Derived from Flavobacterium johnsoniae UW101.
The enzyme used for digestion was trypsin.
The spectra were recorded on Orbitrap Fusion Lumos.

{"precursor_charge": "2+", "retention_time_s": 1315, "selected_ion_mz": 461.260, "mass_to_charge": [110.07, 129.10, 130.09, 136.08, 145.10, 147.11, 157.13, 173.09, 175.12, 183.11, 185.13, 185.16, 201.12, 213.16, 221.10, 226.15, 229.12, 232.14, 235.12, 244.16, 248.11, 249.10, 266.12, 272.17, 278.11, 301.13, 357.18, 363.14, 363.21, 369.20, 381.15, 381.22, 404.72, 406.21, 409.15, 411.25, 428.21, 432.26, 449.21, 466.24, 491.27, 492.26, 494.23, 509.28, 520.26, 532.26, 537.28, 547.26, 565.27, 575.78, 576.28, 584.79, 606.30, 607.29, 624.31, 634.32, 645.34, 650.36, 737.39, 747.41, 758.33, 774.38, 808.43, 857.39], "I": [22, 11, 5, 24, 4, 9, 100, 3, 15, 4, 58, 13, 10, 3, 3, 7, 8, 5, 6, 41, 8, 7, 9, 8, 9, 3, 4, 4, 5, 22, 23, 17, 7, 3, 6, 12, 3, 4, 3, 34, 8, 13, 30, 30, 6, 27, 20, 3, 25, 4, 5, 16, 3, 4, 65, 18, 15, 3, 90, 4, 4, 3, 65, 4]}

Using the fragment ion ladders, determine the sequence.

The neutral mass is 920.505 Da for the 2+ precursor at m/z 461.260.

With water plus a proton (19.018) as the starting point, the y ladder from the C-terminus reads:
y1 147.11: +128.09 = K
y2 244.16: +97.05 = P
y3 381.22: +137.06 = H
y4 509.28: +128.06 = Q
y5 624.31: +115.03 = D
y6 737.39: +113.08 = L/I
y7 808.43: +71.04 = A
From the last y ion up to MH+: 113.08 = L/I

Record: peptide LALDQHPK, matched; mass 920.508 Da, calculated. The ladders do not distinguish L from I.

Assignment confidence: 0.99
Marked peaks: 110.07 is imm(H); 129.10 is y1-H2O; 130.09 is y1-NH3; 147.11 is y1; 157.13 is a2; 185.13 is b2; 201.12 is LD-CO internal; 226.15 is y2-H2O; 229.12 is LD internal; 235.12 is HP internal; 244.16 is y2; 266.12 is QH internal; 357.18 is LDQ internal; 363.21 is y3-H2O; 369.20 is y6^2; 381.15 is DQH internal; 381.22 is y3; 404.72 is y7^2; 428.21 is ALDQ internal; 491.27 is y4-H2O; 492.26 is y4-NH3; 494.23 is LDQH internal; 509.28 is y4; 606.30 is y5-H2O; 607.29 is y5-NH3; 624.31 is y5; 737.39 is y6; 808.43 is y7